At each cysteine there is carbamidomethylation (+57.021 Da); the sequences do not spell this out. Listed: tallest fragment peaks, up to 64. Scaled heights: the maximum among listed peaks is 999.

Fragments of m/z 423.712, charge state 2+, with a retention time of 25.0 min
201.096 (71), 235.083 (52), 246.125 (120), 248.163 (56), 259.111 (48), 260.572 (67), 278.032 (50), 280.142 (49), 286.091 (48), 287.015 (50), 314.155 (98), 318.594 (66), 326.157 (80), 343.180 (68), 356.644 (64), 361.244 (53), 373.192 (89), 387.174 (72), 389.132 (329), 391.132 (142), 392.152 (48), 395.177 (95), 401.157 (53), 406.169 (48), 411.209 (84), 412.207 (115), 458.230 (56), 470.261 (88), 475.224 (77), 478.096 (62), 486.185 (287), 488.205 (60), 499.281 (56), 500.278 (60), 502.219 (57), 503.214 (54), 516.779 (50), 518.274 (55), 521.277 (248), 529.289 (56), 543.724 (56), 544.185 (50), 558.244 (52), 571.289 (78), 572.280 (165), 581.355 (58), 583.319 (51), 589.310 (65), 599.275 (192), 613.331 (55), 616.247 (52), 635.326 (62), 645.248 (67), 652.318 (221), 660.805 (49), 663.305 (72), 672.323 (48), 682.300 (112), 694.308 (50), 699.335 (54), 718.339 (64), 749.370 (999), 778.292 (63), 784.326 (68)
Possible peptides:
#1 PPMCITK, probability 98%
Chemical formula: C36H63N9O10S2
Explained intensity: 43%
Backbone bonds with an ion: 5 of 6
Measured neutral mass: 845.409 Da
Order not fixed by the main ion series: T6-K7
Matched peaks:
248.163,y2
326.157,b3
361.244,y3
389.132,int(PMC)
486.185,b4
502.219,int(PMCI)
521.277,y4
599.275,b5
652.318,y5
682.300,b6-H2O
749.370,y6

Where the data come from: Species: Adineta vaga. Experimental condition: material: whole animal soluble protein extract. Digestion of the proteins employed trypsin. Spectra from timsTOF Pro.